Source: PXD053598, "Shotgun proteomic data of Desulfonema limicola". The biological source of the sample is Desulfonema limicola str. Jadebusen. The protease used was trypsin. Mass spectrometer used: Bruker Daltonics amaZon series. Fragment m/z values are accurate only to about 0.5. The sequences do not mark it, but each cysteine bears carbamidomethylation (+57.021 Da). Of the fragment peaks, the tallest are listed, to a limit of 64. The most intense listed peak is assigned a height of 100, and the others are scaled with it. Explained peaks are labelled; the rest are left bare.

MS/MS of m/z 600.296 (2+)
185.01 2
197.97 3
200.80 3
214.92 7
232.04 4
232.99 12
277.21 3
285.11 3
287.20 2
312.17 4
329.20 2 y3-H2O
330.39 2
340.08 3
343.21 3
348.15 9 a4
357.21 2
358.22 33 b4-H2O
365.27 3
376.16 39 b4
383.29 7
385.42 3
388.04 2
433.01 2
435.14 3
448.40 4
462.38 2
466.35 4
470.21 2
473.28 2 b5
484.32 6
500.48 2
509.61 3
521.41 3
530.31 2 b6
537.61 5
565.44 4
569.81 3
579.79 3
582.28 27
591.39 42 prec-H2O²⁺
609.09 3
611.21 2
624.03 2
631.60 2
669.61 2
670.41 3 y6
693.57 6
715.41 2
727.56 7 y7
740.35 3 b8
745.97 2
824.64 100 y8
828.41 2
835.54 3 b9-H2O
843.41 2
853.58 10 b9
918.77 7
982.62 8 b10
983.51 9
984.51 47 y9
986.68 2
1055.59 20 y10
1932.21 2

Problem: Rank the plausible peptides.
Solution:
#1 GSACPGPLLEAK (very strong)

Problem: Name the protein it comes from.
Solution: Sulfurtransferase TusA-like domain-containing protein (dnl_49540, A0A975BC05), residues 18 to 29.

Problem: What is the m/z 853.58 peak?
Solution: The m/z 853.58 peak is b9, meaning the first 9 residues (GSACPGPLL), charge 1+.

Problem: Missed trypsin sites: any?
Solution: Missed sites: 0.

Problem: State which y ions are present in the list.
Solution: y6, y7, y8, y9 and y10.